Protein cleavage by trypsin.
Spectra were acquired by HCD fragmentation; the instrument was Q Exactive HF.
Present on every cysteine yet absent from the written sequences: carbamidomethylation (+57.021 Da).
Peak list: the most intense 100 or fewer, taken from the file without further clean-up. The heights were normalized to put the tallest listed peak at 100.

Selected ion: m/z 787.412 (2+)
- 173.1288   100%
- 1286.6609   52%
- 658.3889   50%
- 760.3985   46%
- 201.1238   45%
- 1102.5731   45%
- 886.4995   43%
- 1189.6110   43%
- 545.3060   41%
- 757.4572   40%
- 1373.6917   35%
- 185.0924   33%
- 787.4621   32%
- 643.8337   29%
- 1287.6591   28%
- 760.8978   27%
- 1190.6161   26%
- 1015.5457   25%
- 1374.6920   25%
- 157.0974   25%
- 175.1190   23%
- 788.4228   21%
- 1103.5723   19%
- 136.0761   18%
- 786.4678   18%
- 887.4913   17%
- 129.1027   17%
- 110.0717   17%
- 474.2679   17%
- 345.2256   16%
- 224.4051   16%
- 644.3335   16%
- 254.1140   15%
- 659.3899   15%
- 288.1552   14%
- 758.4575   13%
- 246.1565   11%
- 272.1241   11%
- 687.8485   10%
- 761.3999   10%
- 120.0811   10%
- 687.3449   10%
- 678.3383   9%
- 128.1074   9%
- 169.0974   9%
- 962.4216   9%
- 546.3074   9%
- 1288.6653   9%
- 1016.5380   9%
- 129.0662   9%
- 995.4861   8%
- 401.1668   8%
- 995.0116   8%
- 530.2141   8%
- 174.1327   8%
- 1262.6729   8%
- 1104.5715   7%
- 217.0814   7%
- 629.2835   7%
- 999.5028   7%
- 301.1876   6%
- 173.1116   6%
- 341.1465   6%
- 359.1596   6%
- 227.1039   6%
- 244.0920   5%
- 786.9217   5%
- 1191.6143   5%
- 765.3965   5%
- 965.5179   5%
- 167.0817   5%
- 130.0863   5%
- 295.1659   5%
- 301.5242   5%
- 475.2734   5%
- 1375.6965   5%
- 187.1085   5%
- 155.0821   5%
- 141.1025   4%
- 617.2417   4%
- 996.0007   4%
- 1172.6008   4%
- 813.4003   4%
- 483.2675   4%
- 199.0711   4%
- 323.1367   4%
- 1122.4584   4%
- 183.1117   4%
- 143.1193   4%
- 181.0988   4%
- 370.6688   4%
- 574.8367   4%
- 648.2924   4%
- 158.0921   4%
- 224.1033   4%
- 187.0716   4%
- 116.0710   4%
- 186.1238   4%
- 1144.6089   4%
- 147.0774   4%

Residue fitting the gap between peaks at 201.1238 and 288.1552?
The observed gap, 87.0314, agrees with the residue mass of serine (S), 87.0320.

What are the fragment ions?
157.10 (internal SP-CO), 158.09 (y1-NH3), 167.08 (internal SP-H2O), 169.10 (internal VS-H2O), 173.13 (a2), 174.13 (a2 13C), 175.12 (y1), 183.11 (b2-H2O), 185.09 (internal SP), 187.11 (internal VS), 199.07 (internal SE-H2O), 201.12 (b2), 217.08 (internal SE), 246.16 (y2), 254.11 (internal SPS-H2O), 272.12 (internal SPS), 288.16 (b3), 345.23 (y3), 359.16 (internal SPSS), 401.17 (internal PSSE), 474.27 (y4), 475.27 (y4 13C), 545.31 (y5), 546.31 (y5 13C), 643.83 (y12^2), 644.33 (y12^2 13C), 658.39 (y6), 659.39 (y6 13C), 678.34 (y13-H2O^2), 687.34 (y13^2), 687.85 (y13^2 13C), 757.46 (y7), 758.46 (y7 13C), 886.50 (y8), 1015.55 (y9), 1102.57 (y10), 1103.57 (y10 13C), 1104.57 (y10 13C2), 1189.61 (y11), 1190.62 (y11 13C), 1191.61 (y11 13C2), 1286.66 (y12), 1287.66 (y12 13C), 1288.67 (y12 13C2), 1373.69 (y13), 1374.69 (y13 13C), 1375.70 (y13 13C2)

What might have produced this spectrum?
1. TVSPSSEEVLAEVAR, 99%

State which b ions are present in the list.
b2 and b3.